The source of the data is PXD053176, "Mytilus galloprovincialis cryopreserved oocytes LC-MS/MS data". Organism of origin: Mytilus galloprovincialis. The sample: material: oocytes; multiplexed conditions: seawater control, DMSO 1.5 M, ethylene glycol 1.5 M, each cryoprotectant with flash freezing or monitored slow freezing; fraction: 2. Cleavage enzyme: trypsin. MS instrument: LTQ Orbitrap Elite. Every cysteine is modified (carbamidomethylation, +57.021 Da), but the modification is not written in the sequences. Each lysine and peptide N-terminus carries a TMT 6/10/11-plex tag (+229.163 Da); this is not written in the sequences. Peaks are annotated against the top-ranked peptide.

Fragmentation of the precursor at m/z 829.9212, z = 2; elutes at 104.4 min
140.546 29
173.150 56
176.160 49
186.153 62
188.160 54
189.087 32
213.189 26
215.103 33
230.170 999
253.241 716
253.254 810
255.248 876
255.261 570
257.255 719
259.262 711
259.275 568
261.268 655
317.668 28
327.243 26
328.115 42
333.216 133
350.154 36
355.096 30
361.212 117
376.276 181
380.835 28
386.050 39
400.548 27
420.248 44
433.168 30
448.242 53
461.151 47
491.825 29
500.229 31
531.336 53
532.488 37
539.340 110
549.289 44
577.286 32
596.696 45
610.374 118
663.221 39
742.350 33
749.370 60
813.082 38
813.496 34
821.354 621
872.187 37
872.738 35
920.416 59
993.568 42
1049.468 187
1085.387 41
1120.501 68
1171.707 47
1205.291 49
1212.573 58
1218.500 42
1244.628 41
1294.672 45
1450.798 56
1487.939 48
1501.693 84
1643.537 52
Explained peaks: cleaved tag 230.17, a1 333.22, b1 361.21, y1 376.28, a2 420.25, b2 448.24, y2 539.34, a3 549.29, b3 577.29, y3 610.37, b5 821.35, b6 920.42, b7 1049.47, b8 1120.50
Candidate: MSEEDVEAYK
Posterior probability: 0.99
Modifications: only the fixed ones
Monoisotopic mass: 1657.8275 Da
Intensity explained: 27%
Bonds covered: 8 of 9
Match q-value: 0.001
Source protein: AB hydrolase-1 domain-containing protein (MGAL_10B091871, A0A8B6HJC0)
Observed mass: 1657.828 Da
Order taken from the database: E4-D5